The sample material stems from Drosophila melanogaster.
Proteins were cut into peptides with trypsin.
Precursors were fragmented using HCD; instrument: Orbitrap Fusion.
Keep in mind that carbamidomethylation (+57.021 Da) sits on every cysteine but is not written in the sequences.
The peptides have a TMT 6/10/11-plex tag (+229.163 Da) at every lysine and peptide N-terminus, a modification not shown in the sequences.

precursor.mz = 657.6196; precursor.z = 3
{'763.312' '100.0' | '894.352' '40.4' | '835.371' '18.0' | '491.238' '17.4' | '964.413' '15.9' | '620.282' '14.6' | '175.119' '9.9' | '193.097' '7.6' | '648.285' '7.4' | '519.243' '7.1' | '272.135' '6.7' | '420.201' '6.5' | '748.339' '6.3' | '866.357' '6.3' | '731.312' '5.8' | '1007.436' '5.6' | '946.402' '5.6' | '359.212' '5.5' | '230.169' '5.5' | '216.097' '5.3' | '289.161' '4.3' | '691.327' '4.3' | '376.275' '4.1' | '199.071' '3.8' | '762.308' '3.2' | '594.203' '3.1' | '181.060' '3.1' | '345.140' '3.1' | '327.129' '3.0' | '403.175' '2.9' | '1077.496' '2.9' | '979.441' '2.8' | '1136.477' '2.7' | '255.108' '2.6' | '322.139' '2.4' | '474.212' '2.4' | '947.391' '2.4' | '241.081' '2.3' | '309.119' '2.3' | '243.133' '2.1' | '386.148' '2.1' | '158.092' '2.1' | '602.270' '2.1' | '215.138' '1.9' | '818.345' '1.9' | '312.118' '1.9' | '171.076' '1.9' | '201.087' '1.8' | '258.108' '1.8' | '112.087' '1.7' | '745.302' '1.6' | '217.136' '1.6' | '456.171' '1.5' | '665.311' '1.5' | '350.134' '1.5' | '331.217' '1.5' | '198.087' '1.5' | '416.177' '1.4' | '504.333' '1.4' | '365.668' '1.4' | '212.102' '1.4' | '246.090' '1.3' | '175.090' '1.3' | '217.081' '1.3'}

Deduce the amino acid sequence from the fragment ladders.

With a charge of 3+, the precursor at m/z 657.6196 amounts to 1969.837 Da as a neutral molecule.

Reading from the C-terminal end, the y series starts at water plus a proton (19.018):
y1 175.119: +156.101 = R
y2 289.161: +114.042 = N
y3 420.201: +131.040 = M
y4 491.238: +71.037 = A
y5 620.282: +129.044 = E
y6 748.339: +128.057 = Q
y7 835.371: +87.032 = S
y8 964.413: +129.042 = E
y9 1077.496: +113.083 = L/I
Spacing between the final y ion and MH+: 893.35 = a gap that this step does not resolve

Starting from a proton (1.007), the b series reads from the N-terminus:
b1 359.212: +358.205 = E with the terminal +229.16
b2 519.243: +160.031 = C(+57.02)
b3 648.285: +129.042 = E
b4 763.312: +115.027 = D
b5 894.352: +131.040 = M
b6 1007.436: +113.084 = L/I
b7 1136.477: +129.041 = E

This spectrum was matched to ECEDMIESQEAMNR, which has a computed mass of 1969.838 Da. The ladders do not distinguish L from I.

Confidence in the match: confident
What each peak is:
112.087 imm. R-NH3
158.092 y1-NH3
175.119 y1
198.087 int(SQ-H2O)
199.071 int(ES-H2O)
201.087 int(EA)
215.138 int(IE-CO)
216.097 int(SQ)
217.081 int(ES)
230.169 tag ion
243.133 int(IE)
246.090 int(MN)
258.108 int(QE)
272.135 y2-NH3
289.161 y2
327.129 int(ESQ-H2O)
331.217 a1
345.140 int(ESQ)
359.212 b1
365.668 y6-H2O++
403.175 y3-NH3
416.177 int(SQEA)
420.201 y3
474.212 y4-NH3
491.238 y4
519.243 b2
602.270 y5-H2O
620.282 y5
648.285 b3
731.312 y6-NH3
745.302 b4-H2O
748.339 y6
763.312 b4
818.345 y7-NH3
835.371 y7
866.357 a5
894.352 b5
946.402 y8-H2O
947.391 y8-NH3
964.413 y8
979.441 a6
1007.436 b6
1077.496 y9
1136.477 b7